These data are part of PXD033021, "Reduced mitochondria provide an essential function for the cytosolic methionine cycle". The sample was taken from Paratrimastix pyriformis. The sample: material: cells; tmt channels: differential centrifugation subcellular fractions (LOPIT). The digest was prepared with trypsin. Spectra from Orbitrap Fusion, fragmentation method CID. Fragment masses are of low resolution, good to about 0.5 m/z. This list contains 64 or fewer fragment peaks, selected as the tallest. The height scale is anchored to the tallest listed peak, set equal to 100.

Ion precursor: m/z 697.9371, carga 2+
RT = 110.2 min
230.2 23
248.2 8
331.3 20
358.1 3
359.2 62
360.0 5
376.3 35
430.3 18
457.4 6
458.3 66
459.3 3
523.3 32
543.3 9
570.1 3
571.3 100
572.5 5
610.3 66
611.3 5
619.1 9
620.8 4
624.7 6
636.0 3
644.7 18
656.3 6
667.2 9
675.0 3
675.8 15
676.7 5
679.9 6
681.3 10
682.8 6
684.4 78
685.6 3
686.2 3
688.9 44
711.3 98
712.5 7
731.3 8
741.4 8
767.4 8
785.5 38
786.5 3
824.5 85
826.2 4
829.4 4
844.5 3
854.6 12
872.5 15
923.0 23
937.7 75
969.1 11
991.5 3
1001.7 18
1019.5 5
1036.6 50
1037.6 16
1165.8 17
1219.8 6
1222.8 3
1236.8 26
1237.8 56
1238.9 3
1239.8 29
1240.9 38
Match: (tmt)-EVLLTSFK(tmt)
Reliability: 99%
Formula: C60[13C]8H113N11[15N]2O17
Share of listed intensity explained: 71%
Cleavages seen: 7 of 7
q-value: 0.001
Protein: Centromere/microtubule-binding protein cbf5 (PAPYR_3224, A0ABQ8UN45)
Observed mass: 1393.860 Da
Specificity: one end was not made by the enzyme
Peak assignments: 571.3 b3, 711.3 y4, 824.5 y5, 684.4 b4, 937.7 y6, 458.3 b2, 610.3 y3, 359.2 b1, 1036.6 y7, 688.9 parent-18^2, 785.5 b5, 376.3 y1, 523.3 y2, 331.3 a1, 430.3 a2, 1037.6 y7 13C, 872.5 b6, 854.6 b6-18, 543.3 a3, 767.4 b5-18, 712.5 y4 13C, 656.3 a4, 1019.5 b7, 611.3 y3 13C, 685.6 b4 13C, 991.5 a7, 786.5 b5 13C, 459.3 b2 13C, 844.5 a6